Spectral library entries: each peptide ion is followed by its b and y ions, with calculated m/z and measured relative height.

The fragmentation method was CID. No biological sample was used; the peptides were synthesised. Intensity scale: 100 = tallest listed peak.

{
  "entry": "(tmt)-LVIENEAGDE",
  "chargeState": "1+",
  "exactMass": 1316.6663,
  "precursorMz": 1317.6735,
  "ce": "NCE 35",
  "mz": [1170.620, 1055.593, 998.572, 927.535, 798.492, 684.449, 555.407, 442.323],
  "I": [100, 20, 48, 71, 28, 36, 24, 20],
  "label": ["b(9)", "b(8)", "b(7)", "b(6)", "b(5)", "b(4)", "b(3)", "b(2)"]
}

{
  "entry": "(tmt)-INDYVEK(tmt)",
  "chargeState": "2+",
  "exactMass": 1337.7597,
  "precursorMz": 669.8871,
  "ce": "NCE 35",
  "mz": [996.520, 963.498, 882.477, 834.456, 767.450, 735.387, 604.387, 572.324, 505.318, 457.297, 376.276, 343.254],
  "I": [31, 19, 10, 13, 98, 11, 11, 100, 14, 7, 22, 11],
  "label": ["y(6)", "b(6)", "y(5)", "b(5)", "y(4)", "b(4)", "y(3)", "b(3)", "y(2)", "b(2)", "y(1)", "b(1)"]
}

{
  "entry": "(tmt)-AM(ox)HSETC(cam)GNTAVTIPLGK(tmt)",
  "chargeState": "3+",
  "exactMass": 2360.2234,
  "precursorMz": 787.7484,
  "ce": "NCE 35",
  "mz": [1119.476, 1062.455, 1027.671, 993.485, 964.974, 957.501, 956.634, 908.432, 902.424, 859.906, 857.566, 845.456, 803.364, 801.376, 756.518, 752.840, 730.411, 703.306, 672.334, 667.787, 643.434, 617.263, 585.302, 560.242, 546.381, 433.297, 376.276, 322.221],
  "I": [1, 1, 2, 1, 3, 4, 6, 2, 1, 21, 14, 2, 15, 2, 21, 42, 2, 18, 1, 8, 100, 5, 2, 1, 2, 3, 4, 2],
  "label": ["b(8)", "b(7)", "y(8)", "b(17) 2+", "b(16) 2+", "y(16) 2+", "y(7)", "b(15) 2+", "b(6)", "b(14) 2+", "y(6)", "y(14) 2+", "b(13) 2+", "b(5)", "y(5)", "b(12) 2+", "y(12) 2+", "b(11) 2+", "b(4)", "b(10) 2+", "y(4)", "b(9) 2+", "b(3)", "b(8) 2+", "y(3)", "y(2)", "y(1)", "y(4) 2+"]
}

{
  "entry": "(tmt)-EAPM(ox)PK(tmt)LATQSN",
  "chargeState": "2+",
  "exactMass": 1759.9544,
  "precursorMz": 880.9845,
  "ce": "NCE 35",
  "mz": [1541.876, 1413.818, 1402.756, 1331.719, 1312.770, 1241.733, 1234.666, 1128.649, 1087.631, 990.578, 814.958, 771.391, 707.412, 701.882, 674.338, 666.363, 656.889, 633.320, 621.370, 617.837, 564.828, 544.319, 527.303, 520.236, 495.793, 449.199, 430.250, 359.213],
  "I": [12, 6, 27, 62, 8, 10, 5, 11, 83, 5, 100, 89, 50, 19, 44, 21, 62, 10, 35, 10, 21, 2, 10, 2, 1, 5, 98, 79],
  "label": ["b(10)", "b(9)", "y(11)", "y(10)", "b(8)", "b(7)", "y(9)", "b(6)", "y(8)", "y(7)", "b(11) 2+", "b(5)", "b(9) 2+", "y(11) 2+", "b(4)", "y(10) 2+", "b(8) 2+", "y(6)", "b(7) 2+", "y(9) 2+", "b(6) 2+", "y(8) 2+", "b(3)", "y(5)", "y(7) 2+", "y(4)", "b(2)", "b(1)"]
}

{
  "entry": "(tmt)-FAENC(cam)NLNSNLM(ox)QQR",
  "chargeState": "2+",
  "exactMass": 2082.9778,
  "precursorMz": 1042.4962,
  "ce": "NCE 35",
  "mz": [1507.674, 1506.721, 1393.637, 1192.562, 1078.519, 965.435, 691.361, 577.318, 448.276],
  "I": [100, 100, 100, 100, 100, 100, 50, 100, 50],
  "label": ["y(12)", "b(11)", "b(10)", "b(8)", "b(7)", "b(6)", "b(4)", "b(3)", "b(2)"]
}

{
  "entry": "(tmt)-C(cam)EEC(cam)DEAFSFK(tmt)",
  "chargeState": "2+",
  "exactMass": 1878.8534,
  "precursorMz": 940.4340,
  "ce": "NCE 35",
  "mz": [1504.592, 1490.667, 1361.625, 1357.524, 1270.492, 1232.582, 1123.423, 1072.551, 1052.386, 957.524, 923.344, 828.482, 808.317, 757.445, 648.286, 610.376, 523.344, 519.243, 390.201, 376.276],
  "I": [16, 12, 16, 16, 28, 23, 26, 14, 30, 65, 100, 40, 9, 21, 21, 37, 16, 23, 9, 44],
  "label": ["b(10)", "y(10)", "y(9)", "b(9)", "b(8)", "y(8)", "b(7)", "y(7)", "b(6)", "y(6)", "b(5)", "y(5)", "b(4)", "y(4)", "b(3)", "y(3)", "y(2)", "b(2)", "b(1)", "y(1)"]
}

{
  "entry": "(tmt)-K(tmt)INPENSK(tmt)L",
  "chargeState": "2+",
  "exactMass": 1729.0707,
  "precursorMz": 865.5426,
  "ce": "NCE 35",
  "mz": [1241.725, 1154.693, 1143.657, 1040.651, 1030.573, 916.530, 911.608, 819.477, 814.555, 799.995, 700.512, 690.435, 621.366, 587.428, 577.850, 576.392, 515.790, 489.360, 458.769, 456.308],
  "I": [4, 24, 45, 32, 47, 59, 5, 26, 77, 100, 54, 30, 8, 57, 7, 18, 1, 7, 1, 1],
  "label": ["b(7)", "b(6)", "y(8)", "b(5)", "y(7)", "y(6)", "b(4)", "y(5)", "b(3)", "b(8) 2+", "b(2)", "y(4)", "b(7) 2+", "b(1)", "b(6) 2+", "y(3)", "y(7) 2+", "y(2)", "y(6) 2+", "b(4) 2+"]
}

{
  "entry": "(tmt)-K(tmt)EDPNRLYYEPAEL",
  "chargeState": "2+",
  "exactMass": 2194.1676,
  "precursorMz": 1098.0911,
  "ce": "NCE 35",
  "mz": [1766.948, 1637.905, 1608.754, 1479.711, 1474.842, 1364.684, 1198.694, 1042.593, 1032.544, 968.022, 932.504, 884.404, 831.498, 819.456, 737.925, 716.471, 656.393, 587.428, 429.234],
  "I": [5, 2, 1, 3, 1, 81, 1, 2, 28, 7, 3, 33, 100, 6, 4, 6, 1, 4, 2],
  "label": ["b(10)", "b(9)", "y(13)", "y(12)", "b(8)", "y(11)", "b(6)", "b(5)", "b(13) 2+", "b(12) 2+", "b(11) 2+", "y(7)", "b(3)", "b(9) 2+", "b(8) 2+", "b(2)", "b(7) 2+", "b(1)", "y(4)"]
}

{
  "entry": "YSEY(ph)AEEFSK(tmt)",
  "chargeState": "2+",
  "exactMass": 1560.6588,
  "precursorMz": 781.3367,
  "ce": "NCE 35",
  "mz": [1311.571, 1186.398, 1182.528, 1099.366, 952.297, 939.498, 868.461, 823.255, 739.419, 699.805, 694.212, 656.289, 623.175, 610.376, 470.253, 463.308, 434.734, 380.145, 376.276],
  "I": [1, 12, 12, 32, 28, 30, 32, 17, 57, 4, 14, 16, 19, 85, 2, 100, 1, 2, 45],
  "label": ["y(8)", "b(9)", "y(7)", "b(8)", "b(7)", "y(6)", "y(5)", "b(6)", "y(4)", "y(9) 2+", "b(5)", "y(8) 2+", "b(4)", "y(3)", "y(6) 2+", "y(2)", "y(5) 2+", "b(3)", "y(1)"]
}